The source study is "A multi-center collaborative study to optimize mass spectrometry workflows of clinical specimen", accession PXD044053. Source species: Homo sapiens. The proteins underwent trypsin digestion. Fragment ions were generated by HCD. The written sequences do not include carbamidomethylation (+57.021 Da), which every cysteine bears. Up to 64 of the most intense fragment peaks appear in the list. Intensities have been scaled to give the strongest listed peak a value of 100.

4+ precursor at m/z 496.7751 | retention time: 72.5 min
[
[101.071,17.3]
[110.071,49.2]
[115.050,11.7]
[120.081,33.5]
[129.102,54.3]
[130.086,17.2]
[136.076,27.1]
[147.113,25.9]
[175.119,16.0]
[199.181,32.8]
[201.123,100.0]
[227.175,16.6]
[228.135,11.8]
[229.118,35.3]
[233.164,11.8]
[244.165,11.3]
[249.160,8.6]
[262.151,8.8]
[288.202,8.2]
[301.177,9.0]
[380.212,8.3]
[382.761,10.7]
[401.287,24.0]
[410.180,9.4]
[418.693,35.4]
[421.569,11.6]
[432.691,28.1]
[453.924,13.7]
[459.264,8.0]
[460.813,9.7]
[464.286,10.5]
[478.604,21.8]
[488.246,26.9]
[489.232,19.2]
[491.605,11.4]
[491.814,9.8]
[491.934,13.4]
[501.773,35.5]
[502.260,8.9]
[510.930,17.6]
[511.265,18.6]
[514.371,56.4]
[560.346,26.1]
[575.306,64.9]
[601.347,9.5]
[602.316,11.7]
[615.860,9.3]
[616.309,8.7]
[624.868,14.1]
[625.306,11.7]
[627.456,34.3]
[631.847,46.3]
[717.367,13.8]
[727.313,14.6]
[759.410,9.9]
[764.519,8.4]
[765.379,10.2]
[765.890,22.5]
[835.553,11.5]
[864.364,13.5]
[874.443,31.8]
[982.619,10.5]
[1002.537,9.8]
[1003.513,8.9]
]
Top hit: LIVQPPFLQSVHHPESR
Confidence in the match: 85%
Close rivals: another sequence or form - 15%
Modifications: none
Chemical formula: C91H142N26O24
Intensity explained: 22%
Cleavages seen: 7 of 16
Species: Homo sapiens
Neutral mass: 1983.071 Da
Order taken from the database: V3-Q4, P6-H12, P14-E15
Matched peaks:
[
[101.071,17.3] immonium Q
[110.071,49.2] immonium H
[115.050,11.7] ?
[120.081,33.5] immonium F
[129.102,54.3] ?
[130.086,17.2] ?
[136.076,27.1] ?
[147.113,25.9] ?
[175.119,16.0] y1
[199.181,32.8] a2
[201.123,100.0] ?
[227.175,16.6] b2
[228.135,11.8] ?
[229.118,35.3] ?
[233.164,11.8] ?
[244.165,11.3] ?
[249.160,8.6] ?
[262.151,8.8] y2
[288.202,8.2] ?
[301.177,9.0] ?
[380.212,8.3] ?
[382.761,10.7] ?
[401.287,24.0] ?
[410.180,9.4] ?
[418.693,35.4] ?
[421.569,11.6] ?
[432.691,28.1] ?
[453.924,13.7] ?
[459.264,8.0] ?
[460.813,9.7] ?
[464.286,10.5] ?
[478.604,21.8] ?
[488.246,26.9] y4
[489.232,19.2] ?
[491.605,11.4] ?
[491.814,9.8] ?
[491.934,13.4] ?
[501.773,35.5] ?
[502.260,8.9] ?
[510.930,17.6] y13^3
[511.265,18.6] y13^3 13C
[514.371,56.4] ?
[560.346,26.1] ?
[575.306,64.9] ?
[601.347,9.5] ?
[602.316,11.7] ?
[615.860,9.3] ?
[616.309,8.7] ?
[624.868,14.1] ?
[625.306,11.7] y5
[627.456,34.3] ?
[631.847,46.3] ?
[717.367,13.8] y12^2
[727.313,14.6] ?
[759.410,9.9] ?
[764.519,8.4] ?
[765.379,10.2] ?
[765.890,22.5] y13^2
[835.553,11.5] ?
[864.364,13.5] ?
[874.443,31.8] ?
[982.619,10.5] ?
[1002.537,9.8] ?
[1003.513,8.9] ?
]